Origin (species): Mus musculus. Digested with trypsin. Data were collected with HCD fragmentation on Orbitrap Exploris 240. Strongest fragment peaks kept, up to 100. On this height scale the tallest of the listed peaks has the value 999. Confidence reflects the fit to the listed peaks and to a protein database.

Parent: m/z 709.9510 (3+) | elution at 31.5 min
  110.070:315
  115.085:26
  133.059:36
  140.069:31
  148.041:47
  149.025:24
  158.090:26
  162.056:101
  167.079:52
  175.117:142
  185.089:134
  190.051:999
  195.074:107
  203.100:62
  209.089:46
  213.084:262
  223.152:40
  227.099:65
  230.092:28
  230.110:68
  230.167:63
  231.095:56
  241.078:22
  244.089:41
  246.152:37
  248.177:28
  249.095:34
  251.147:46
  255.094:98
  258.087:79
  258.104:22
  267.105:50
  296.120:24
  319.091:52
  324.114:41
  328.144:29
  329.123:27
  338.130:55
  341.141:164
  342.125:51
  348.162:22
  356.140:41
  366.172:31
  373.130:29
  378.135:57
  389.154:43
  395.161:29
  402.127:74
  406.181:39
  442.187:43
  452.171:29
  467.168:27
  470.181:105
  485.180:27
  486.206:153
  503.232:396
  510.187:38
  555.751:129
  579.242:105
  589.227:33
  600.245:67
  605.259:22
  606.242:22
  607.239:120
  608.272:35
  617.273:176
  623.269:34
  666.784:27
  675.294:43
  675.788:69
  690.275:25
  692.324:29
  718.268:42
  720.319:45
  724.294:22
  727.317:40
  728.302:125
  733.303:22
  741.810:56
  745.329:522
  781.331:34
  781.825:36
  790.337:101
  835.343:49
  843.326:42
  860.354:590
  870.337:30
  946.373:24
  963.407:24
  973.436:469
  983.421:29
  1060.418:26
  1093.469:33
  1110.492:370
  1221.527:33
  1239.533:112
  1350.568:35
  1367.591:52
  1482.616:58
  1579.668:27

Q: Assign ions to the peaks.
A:
175.117 y1
246.152 y2
406.181 y3
503.232 y4
617.273 y5
745.329 y6
860.354 y7
973.436 y8
1110.492 y9
555.751 y9++
1239.533 y10
1367.591 y11
1482.616 y12
741.810 y12++
1579.668 y13
790.337 y13++
190.051 b1
319.091 b2
158.090 y1-NH3
389.154 y3-NH3
486.206 y4-NH3
600.245 y5-NH3
728.302 y6-NH3
843.326 y7-NH3
1093.469 y9-NH3
1221.527 y10-H2O
1350.568 y11-NH3
675.294 y11-H2O++
675.788 y11-NH3++
733.303 y12-NH3++
781.331 y13-H2O++
781.825 y13-NH3++
255.094 b2-CH4SO
356.140 b3-CH4SO
402.127 b3-H2O
485.180 b4-CH4SO
162.056 a1
185.089 internal-PD-CO
203.100 internal-ET-CO
209.089 internal-EP-H2O
213.084 internal-PD
223.152 internal-HL-CO
227.099 internal-EP
230.092 internal-PC[+57.0215]-CO
230.110 internal-QE-CO
231.095 internal-ET
244.089 internal-DQ
249.095 internal-EH-H2O
251.147 internal-HL
258.087 internal-PC[+57.0215]
258.104 internal-QE
267.105 internal-EH
324.114 internal-EPD-H2O
328.144 internal-TEP
329.123 internal-PC[+57.0215]A
341.141 internal-PDQ
342.125 internal-EPD
366.172 internal-HLD
373.130 internal-DQE
395.161 internal-QEH
470.181 internal-EPDQ
510.187 internal-DQEH
607.239 internal-PDQEH
720.319 internal-PDQEHL
110.070 imm H

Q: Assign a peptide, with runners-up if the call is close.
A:
- [+42.0106]-M[+15.9949]ETEPDQEHLDQNPC[+57.0215]AR (high)